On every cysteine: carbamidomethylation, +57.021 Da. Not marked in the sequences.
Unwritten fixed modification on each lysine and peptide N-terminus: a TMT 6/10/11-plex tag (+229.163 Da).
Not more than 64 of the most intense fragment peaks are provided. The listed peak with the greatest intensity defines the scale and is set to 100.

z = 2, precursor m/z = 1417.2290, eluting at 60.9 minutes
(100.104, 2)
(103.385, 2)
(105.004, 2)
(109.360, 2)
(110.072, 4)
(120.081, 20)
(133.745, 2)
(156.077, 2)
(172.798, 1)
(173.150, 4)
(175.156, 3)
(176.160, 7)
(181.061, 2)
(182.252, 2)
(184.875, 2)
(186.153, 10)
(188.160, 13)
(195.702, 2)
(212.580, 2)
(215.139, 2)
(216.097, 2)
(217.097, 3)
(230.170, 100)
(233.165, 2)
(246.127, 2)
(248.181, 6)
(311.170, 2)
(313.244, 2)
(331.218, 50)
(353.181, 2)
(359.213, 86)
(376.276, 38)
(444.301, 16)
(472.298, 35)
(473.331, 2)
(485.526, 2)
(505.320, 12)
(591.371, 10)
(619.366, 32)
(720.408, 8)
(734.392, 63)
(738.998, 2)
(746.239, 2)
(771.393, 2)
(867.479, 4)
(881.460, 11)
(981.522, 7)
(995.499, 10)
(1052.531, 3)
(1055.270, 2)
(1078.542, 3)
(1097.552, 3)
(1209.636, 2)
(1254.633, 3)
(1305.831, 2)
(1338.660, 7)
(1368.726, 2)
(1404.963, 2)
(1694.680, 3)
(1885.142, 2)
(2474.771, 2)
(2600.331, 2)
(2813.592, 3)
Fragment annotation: 376.28 y1 | 505.32 y2 | 720.41 y4 | 867.48 y5 | 981.52 y6 | 1254.63 y8 | 359.21 b1 | 472.30 b2 | 619.37 b3 | 734.39 b4 | 881.46 b5 | 995.50 b6 | 1209.64 b8 | 1078.54 b7-H2O | 331.22 a1 | 444.30 a2 | 591.37 a3 | 215.14 TL internal | 216.10 NT internal | 120.08 imm. F | 230.17 tag ion
Proposed peptide: EIFDFNTLEQLCINFTNEK
Assignment confidence: 99%
Alternatives: none
Molecular formula: C122[13C]8H199N27[15N]2O39S; Error: +0.9 ppm; Intensity explained: 80%; Cleavages seen: 13 of 18; Source protein: Myosin-4 (Myh4, Q5SX39); Measured neutral mass: 2832.443 Da; Peptide ends: one end was not made by the enzyme; Order taken from the database: T7-L8, E9-L11, C12-I13, T16-N17

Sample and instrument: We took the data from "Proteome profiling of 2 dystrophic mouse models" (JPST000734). Sample from Mus musculus. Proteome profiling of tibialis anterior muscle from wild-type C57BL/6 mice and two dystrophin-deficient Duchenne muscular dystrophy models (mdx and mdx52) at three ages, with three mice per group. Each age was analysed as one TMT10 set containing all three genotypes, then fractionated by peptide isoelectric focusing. Sample conditions: strain: C57BL/6 background; material: tibialis anterior muscle; health: mixed: healthy and Duchenne muscular dystrophy models; time: 80 weeks of age; multiplexed genotypes: wild type, mdx, mdx52 (3 mice each); fraction: IEF fraction 18. The protease here was trypsin. Fragmentation by HCD; spectra measured on Q Exactive.